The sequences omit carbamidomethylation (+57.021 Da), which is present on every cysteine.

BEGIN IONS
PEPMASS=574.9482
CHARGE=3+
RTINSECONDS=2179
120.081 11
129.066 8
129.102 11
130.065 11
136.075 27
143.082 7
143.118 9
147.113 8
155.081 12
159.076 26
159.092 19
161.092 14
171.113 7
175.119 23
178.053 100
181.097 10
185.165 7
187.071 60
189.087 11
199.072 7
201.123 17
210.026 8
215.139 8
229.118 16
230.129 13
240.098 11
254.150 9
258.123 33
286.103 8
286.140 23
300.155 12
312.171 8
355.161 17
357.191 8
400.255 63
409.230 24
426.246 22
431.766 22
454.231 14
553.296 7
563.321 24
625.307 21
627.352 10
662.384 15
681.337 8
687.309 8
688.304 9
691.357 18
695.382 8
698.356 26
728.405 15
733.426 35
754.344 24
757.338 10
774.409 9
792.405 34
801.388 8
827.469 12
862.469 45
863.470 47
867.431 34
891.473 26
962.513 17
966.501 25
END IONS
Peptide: TSDPEQVVLESEPHR 99%
Mods: none
Molecular formula: C72H115N21O28
Calculated mass: 1721.8220 Da
Precursor mass error: +0.4 ppm
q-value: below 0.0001
Taxon: Amycolatopsis mediterranei
Stretches of unproven order: T1-S2, D3-V7, S11-E12, P13-H14
Ion assignments:
  161.092 a2
  175.119 y1
  189.087 b2
  286.103 b3-18
  409.230 y3
  625.307 y5
  754.344 y6
  757.338 b7
  867.431 y7
  966.501 y8

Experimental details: The origin of the sample is Amycolatopsis mediterranei S699. Sample details: material: cells. The sample was digested using trypsin. Acquired on Q Exactive.